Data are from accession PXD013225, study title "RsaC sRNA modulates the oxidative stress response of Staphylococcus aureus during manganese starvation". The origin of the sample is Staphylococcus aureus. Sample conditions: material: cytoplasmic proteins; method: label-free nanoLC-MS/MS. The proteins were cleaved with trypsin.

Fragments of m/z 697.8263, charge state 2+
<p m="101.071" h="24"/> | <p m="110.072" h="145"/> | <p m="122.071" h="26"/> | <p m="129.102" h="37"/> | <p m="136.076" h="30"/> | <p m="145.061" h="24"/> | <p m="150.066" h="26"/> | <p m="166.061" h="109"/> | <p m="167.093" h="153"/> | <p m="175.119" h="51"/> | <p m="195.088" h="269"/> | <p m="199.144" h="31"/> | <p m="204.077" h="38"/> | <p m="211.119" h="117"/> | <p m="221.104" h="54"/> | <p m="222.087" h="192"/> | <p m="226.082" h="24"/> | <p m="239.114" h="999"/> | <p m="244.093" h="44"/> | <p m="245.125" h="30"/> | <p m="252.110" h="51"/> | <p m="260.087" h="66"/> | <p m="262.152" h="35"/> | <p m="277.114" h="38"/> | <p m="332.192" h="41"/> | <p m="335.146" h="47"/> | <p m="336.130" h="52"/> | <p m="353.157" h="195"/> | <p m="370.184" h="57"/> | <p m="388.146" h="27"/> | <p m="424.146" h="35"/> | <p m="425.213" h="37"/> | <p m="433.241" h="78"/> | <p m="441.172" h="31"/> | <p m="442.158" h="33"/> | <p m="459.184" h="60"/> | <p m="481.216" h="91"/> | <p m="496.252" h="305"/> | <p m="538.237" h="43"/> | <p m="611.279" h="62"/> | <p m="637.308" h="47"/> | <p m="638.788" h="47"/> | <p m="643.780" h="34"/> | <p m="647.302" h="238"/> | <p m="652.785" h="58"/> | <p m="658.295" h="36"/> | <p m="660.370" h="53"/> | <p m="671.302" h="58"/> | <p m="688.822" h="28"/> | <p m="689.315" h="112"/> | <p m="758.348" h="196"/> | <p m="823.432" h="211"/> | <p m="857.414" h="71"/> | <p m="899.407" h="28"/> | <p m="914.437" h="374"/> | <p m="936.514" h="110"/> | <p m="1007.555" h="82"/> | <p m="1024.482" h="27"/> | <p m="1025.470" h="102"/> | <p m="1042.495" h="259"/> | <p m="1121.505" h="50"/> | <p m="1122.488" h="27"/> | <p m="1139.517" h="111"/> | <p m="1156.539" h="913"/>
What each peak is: y1 = 175.119, y2 = 262.152, y3 = 425.213, y4 = 496.252, y5 = 611.279, y6 = 758.348, y7 = 857.414, y8 = 914.437, y9 = 1042.495, y10 = 1156.539, y11(2+) = 647.302, b2 = 239.114, b3 = 353.157, b4 = 481.216, b5 = 538.237, b6 = 637.308, b8 = 899.407, y2-NH3 = 245.125, y9-H2O = 1024.482, y9-NH3 = 1025.470, y10-NH3 = 1139.517, y11-NH3(2+) = 638.788, b2-H2O = 221.104, b3-H2O = 335.146, b3-NH3 = 336.130, a2 = 211.119, precursor-H2O(2+) = 688.822, precursor-NH3(2+) = 689.315, internal HN = 252.110, imm(Q) = 101.071, imm(H) = 110.072, imm(Y) = 136.076
Top candidate: THNQGVFDAYSR
How sure: 99%
PTMs: none | Precursor mass error: +0.4 ppm | Explained intensity: 69% | Bond coverage: 11 of 11 | Source protein: Formate acetyltransferase (pflB, Q99WZ7) | Measured neutral mass: 1393.638 Da | Order taken from the database: none